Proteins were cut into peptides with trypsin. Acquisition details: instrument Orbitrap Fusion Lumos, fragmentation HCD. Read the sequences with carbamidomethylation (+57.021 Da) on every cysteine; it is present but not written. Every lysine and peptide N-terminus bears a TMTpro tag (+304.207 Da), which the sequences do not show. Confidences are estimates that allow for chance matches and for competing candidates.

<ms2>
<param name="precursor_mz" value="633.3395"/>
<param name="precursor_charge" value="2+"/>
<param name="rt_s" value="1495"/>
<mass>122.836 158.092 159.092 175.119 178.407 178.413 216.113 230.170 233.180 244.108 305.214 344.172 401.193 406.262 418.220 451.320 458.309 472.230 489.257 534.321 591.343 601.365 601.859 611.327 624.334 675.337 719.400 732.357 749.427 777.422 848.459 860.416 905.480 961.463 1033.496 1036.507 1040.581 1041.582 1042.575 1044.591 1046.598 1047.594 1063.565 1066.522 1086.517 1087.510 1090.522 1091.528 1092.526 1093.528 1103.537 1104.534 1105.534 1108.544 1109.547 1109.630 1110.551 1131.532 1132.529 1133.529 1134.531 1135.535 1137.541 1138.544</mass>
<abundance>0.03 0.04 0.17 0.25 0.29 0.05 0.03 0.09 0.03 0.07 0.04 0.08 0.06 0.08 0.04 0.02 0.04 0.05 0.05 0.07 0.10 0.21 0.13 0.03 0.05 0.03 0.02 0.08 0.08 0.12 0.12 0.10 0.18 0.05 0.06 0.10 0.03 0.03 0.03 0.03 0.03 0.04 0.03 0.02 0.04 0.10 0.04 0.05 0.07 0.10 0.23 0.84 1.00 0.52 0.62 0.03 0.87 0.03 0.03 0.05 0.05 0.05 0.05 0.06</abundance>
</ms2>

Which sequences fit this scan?
TQGWAGWR
Conf.: 99%

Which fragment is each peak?
m/z 175.119: y1+
m/z 418.220: y3+
m/z 489.257: y4+
m/z 675.337: y5+
m/z 732.357: y6+
m/z 860.416: y7+
m/z 406.262: b1+
m/z 534.321: b2+
m/z 591.343: b3+
m/z 777.422: b4+
m/z 848.459: b5+
m/z 905.480: b6+
m/z 158.092: y1-NH3+
m/z 344.172: y2-NH3+
m/z 401.193: y3-NH3+
m/z 472.230: y4-NH3+
m/z 749.427: a4+
m/z 624.334: precursor-H2O++
m/z 159.092: imm(W)
m/z 305.214: tag ion

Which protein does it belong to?
A-kinase anchor protein 12 (AKAP12, Q02952), residues 301 to 308.

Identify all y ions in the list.
y1, y3, y4, y5, y6 and y7.

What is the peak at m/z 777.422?
The ion b4+ accounts for m/z 777.422: the first 4 residues (TQGW), charge 1+.

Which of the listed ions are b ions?
b1, b2, b3, b4, b5 and b6.